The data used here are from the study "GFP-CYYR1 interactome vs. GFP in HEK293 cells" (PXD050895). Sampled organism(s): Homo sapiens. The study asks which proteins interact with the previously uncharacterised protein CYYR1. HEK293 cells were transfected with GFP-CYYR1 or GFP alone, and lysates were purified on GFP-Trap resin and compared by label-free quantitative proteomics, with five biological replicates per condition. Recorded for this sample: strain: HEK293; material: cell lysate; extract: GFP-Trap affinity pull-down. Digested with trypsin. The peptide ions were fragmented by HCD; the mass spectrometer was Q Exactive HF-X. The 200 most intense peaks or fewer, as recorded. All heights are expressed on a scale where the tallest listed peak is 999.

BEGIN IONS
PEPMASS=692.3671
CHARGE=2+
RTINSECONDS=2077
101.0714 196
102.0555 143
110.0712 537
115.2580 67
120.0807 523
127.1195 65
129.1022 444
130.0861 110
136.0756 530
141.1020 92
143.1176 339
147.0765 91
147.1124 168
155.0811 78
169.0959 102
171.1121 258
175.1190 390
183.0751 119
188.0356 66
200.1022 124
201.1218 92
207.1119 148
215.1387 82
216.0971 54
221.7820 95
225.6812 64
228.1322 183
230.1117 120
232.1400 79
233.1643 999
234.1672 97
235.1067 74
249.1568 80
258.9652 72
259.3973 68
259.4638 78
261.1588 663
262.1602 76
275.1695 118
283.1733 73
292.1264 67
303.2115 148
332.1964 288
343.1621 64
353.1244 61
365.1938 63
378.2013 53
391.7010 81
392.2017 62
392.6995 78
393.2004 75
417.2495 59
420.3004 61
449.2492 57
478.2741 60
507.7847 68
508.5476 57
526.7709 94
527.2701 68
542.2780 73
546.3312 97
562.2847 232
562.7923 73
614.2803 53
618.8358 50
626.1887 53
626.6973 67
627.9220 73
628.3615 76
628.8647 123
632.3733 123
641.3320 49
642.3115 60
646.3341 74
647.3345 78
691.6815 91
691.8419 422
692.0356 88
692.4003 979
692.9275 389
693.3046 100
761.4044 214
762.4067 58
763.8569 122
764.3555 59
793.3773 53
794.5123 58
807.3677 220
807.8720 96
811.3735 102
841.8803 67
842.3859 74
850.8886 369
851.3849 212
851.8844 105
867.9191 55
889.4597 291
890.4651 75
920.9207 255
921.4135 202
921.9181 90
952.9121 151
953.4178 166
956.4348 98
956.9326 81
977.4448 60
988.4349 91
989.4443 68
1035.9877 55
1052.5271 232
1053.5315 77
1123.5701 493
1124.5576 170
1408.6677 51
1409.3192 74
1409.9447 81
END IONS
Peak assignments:
* 175.1190 = y1
* 303.2115 = y2
* 632.3733 = y5
* 761.4044 = y6
* 889.4597 = y7
* 1052.5271 = y8
* 526.7709 = y8(2+)
* 1123.5701 = y9
* 562.2847 = y9(2+)
* 618.8358 = y10(2+)
* 261.1588 = b2
* 332.1964 = b3
* 233.1643 = a2
* 101.0714 = immonium Q
* 102.0555 = immonium E
* 120.0807 = immonium F
* 136.0756 = immonium Y
* 234.1672 = a2+i
* 262.1602 = b2+i
* 527.2701 = y8(2+)+i
* 762.4067 = y6+i
* 890.4651 = y7+i
* 1053.5315 = y8+i
Sequence: FIAYQETVEKR
Match probability: 99%
Monoisotopic mass: 1382.7194 Da | Precursor error: +0.2 ppm | Bonds covered: 8 of 10 | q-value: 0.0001 | Protein: HEAT repeat-containing protein 3 (HEATR3, Q7Z4Q2) | Protein's organism: Homo sapiens | Order taken from the database: T7-E9